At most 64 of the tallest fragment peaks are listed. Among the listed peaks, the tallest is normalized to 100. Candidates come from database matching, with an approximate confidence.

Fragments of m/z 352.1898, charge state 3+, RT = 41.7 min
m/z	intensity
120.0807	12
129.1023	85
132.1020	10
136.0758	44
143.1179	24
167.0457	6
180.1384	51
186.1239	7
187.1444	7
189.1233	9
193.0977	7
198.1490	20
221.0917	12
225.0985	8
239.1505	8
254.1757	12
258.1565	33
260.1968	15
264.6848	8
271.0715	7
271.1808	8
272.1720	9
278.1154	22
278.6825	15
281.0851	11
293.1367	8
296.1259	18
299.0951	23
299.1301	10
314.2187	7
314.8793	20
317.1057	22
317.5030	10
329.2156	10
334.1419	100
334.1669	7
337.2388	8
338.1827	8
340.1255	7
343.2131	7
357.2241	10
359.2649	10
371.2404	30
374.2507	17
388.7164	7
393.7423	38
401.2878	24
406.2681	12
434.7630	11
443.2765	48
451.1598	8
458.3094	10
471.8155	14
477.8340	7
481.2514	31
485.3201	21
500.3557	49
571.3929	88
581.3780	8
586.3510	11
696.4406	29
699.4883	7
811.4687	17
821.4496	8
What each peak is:
  132.1020 y1 +I
  260.1968 y2 +K
  359.2649 y3 +V
  180.1384 y3++
  696.4406 y6 +SHI
  811.4687 y7 +D
Peptide candidates:
- NEDSHIVKI, 0.90
Elemental formula: C45H75N13O16 | Calculated mass: 1053.5455 Da | Error: +2.0 ppm | Backbone bonds with an ion: 5 of 8 | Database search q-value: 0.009 | Organism: Homo sapiens
Apparently also in the isolation window: TRVKAVRIL [z=3] - b2 258.1565, b3 357.2241, y3 401.2878, b4 485.3201, y4 500.3557, y5 571.3929, y6 699.4883

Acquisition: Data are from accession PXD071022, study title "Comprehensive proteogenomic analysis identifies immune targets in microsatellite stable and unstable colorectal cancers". The sample is from Homo sapiens. Sample conditions: material: primary tumor tissue (large intestine); clinical group: mucinous adenocarcinoma; extract: HLA class I peptides (W6/32 immunoprecipitation). Undigested sample; no protease applied. Data acquired on Orbitrap Ascend.